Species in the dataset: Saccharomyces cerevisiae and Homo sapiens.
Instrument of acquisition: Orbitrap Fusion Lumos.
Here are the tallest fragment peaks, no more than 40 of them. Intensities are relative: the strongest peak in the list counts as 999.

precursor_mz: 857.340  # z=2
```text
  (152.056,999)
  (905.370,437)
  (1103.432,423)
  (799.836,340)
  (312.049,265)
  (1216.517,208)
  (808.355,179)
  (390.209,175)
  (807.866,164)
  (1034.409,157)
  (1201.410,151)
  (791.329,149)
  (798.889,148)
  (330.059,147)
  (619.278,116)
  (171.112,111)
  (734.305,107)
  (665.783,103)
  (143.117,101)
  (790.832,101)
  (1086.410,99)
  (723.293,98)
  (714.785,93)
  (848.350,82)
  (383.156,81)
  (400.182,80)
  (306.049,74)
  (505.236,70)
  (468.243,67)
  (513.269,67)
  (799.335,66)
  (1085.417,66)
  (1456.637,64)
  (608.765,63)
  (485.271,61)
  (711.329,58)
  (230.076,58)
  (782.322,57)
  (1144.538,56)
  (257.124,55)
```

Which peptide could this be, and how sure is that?
GLDNLS(+79.97)EGNDNDNTR, confident

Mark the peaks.
  390.209 y3+ +NTR
  505.236 y4+ +D
  619.278 y5+ +N
  734.305 y6+ +D
  848.350 y7+ +N
  905.370 y8+ +G
  1034.409 y9+ +E
  1201.410 y10+ +S(+79.97)
  171.112 b2+ +GL
  400.182 b4+ +DN
  513.269 b5+ +L
  1103.432 y10-H3PO4+
  1216.517 y11-H3PO4+
  608.765 y11-H3PO4++
  665.783 y12-H3PO4++
  723.293 y13-H3PO4++
  383.156 b4-NH3+
  711.329 b7-H3PO4+
  143.117 a2+
  485.271 a5+
  808.355 prec-H3PO4++
  230.076 internal-DN

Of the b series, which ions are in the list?
b2, b4 and b5.

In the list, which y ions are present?
y3, y4, y5, y6, y7, y8, y9 and y10.